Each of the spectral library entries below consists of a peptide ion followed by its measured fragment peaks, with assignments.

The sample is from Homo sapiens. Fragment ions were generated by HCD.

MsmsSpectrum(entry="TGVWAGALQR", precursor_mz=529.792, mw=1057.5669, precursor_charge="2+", m_z=[110.072, 120.081, 127.087, 129.103, 130.065, 130.087, 131.082, 132.081, 136.076, 147.113, 158.094, 159.077, 159.092, 170.060, 175.119, 185.165, 187.087, 187.144, 213.103, 213.124, 213.157, 225.139, 230.129, 230.151, 240.134, 241.098, 242.150, 247.108, 258.123, 258.143, 262.151, 265.118, 268.142, 269.125, 286.154, 298.119, 301.188, 303.177, 313.187, 329.184, 338.183, 343.177, 376.151, 391.194, 399.235, 416.266, 437.251, 443.230, 444.225, 487.303, 515.262, 519.253, 527.295, 544.321, 552.279, 598.334, 615.358, 619.305, 632.337, 665.365, 766.408, 784.413, 801.438, 900.499], h=[26, 30, 50, 54, 72, 23, 71, 71, 86, 23, 54, 342, 567, 70, 279, 64, 72, 52, 38, 141, 48, 28, 68, 24, 38, 39, 67, 59, 40, 110, 30, 65, 28, 31, 168, 24, 40, 69, 26, 28, 55, 27, 37, 24, 30, 79, 105, 51, 99, 100, 95, 33, 45, 910, 139, 36, 999, 32, 49, 45, 55, 46, 755, 33], ann=["", "", "", "", "", "", "a2", "", "", "", "y1-NH3", "b2", "immonium W", "", "y1", "", "", "", "", "", "", "", "internal WA-CO", "a3", "b3-H2O", "", "internal LQ", "", "internal WA", "b3", "", "", "", "", "y2-NH3", "", "", "y2", "internal ALQ", "", "", "internal GVW", "", "", "y3-NH3", "y3", "", "", "b4", "y4", "b5", "", "y5-NH3", "y5", "", "y6-NH3", "y6", "", "", "", "", "y7-NH3", "y7", "y8"])
Probability correct: 0.99